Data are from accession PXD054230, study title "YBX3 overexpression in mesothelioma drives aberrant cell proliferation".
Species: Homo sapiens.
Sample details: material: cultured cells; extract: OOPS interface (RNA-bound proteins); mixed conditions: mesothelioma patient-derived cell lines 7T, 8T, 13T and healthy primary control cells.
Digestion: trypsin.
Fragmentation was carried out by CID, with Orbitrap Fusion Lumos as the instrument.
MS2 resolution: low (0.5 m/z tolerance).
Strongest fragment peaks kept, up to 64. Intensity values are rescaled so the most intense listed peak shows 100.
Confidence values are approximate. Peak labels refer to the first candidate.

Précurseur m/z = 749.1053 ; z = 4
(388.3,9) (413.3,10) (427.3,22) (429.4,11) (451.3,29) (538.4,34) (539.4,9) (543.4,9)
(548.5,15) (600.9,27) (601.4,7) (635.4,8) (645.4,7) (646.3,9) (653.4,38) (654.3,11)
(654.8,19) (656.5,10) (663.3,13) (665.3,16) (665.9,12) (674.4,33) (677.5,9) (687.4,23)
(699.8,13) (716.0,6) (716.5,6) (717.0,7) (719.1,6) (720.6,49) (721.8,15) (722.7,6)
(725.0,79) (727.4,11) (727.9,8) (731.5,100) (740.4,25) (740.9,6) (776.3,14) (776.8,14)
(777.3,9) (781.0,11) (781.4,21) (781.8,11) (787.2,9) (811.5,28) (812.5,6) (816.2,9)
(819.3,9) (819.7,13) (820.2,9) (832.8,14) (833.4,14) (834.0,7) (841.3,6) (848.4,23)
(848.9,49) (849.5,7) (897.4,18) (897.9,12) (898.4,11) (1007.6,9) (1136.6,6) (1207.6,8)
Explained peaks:
  451.3 y1
  538.4 y2
  539.4 y2+i
  543.4 y4^2
  600.9 y5^2
  635.4 y3-18
  653.4 y3
  654.3 y3+i
  725.0 precursor-98^4
  727.4 b10-98^2
  776.3 b10^2
  832.8 b11^2
  848.4 b12-98^2
  897.4 b5 or b12^2
Proposed peptides:
#1 [TMTpro]-QSFDDNDS[Phospho]EELEDK[TMTpro]DSK[TMTpro] (prob. 75%)
#2 [TMTpro]-QS[Phospho]FDDNDSEELEDK[TMTpro]DSK[TMTpro] (prob. 15%)
From protein: Eukaryotic translation initiation factor 5B (EIF5B, O60841) | Species: Homo sapiens